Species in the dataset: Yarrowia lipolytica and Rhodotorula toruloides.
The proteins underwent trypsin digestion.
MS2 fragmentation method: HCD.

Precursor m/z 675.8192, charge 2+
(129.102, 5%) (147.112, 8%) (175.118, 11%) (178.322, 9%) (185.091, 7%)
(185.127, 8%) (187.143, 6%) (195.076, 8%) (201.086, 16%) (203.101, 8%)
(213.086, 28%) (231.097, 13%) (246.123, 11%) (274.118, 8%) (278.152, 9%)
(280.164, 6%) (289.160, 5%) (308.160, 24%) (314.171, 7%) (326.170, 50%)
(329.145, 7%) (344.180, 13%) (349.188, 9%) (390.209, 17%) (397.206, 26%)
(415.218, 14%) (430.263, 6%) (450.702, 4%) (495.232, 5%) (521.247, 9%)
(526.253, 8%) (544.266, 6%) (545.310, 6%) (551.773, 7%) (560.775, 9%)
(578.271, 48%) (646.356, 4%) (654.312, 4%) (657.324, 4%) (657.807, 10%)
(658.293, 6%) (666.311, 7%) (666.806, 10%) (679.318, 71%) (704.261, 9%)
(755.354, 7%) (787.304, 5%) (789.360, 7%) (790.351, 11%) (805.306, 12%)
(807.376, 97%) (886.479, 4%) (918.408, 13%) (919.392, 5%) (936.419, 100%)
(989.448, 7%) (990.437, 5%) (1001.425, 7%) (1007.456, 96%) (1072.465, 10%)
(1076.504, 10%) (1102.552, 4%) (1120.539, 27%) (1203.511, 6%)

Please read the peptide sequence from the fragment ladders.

At charge 2+, a precursor m/z of 675.8192 gives a neutral mass of 1349.624 Da.

From a start of water plus a proton (19.018), the y ions read from the C-terminal end:
y1 175.118: +156.100 = R
y2 289.160: +114.042 = N
y3 390.209: +101.049 = T
y4 521.247: +131.038 = M
y5 578.271: +57.024 = G
y6 679.318: +101.047 = T
y7 807.376: +128.058 = Q
y8 936.419: +129.043 = E
y9 1007.456: +71.037 = A
y10 1120.539: +113.083 = L/I
From the last y ion to the whole peptide (MH+): 230.09 = a mass that would fit E + T, or M + V

b series from the N-terminal end, starting value H+ (1.007):
b2 231.097: +230.090 = a mass that would fit E + T, or M + V
b3 344.180: +113.083 = L/I
b4 415.218: +71.038 = A
b5 544.266: +129.048 = E

Sequence with mass gaps: [gap 230.090]LAEQTGMTNR. Leu and Ile weigh the same, so both are written L.

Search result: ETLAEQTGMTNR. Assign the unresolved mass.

ET accounts for the 230.090 gap (calc. 230.090).
Total: 1349.625 Da calculated, 1349.624 Da from the precursor.

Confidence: 0.99
Fragment assignments: 936.42 is y8; 807.38 is y7; 1007.46 is y9; 679.32 is y6; 326.17 is b3-H2O; 578.27 is y5; 213.09 is b2-H2O; 1120.54 is y10; 397.21 is b4-H2O; 390.21 is y3; 201.09 is AE internal; 415.22 is b4; 344.18 is b3; 918.41 is y8-H2O; 231.10 is b2; 175.12 is y1; 790.35 is y7-NH3; 560.78 is y10^2+; 521.25 is y4; 203.10 is a2; 185.13 is LA internal; 526.25 is b5-H2O; 329.15 is AEQ internal; 551.77 is y10-H2O^2+; 314.17 is LAE internal; 755.35 is b7-H2O; 789.36 is y7-H2O; 989.45 is y9-H2O; 544.27 is b5; 990.44 is y9-NH3; 289.16 is y2; 919.39 is y8-NH3; 654.31 is b6-H2O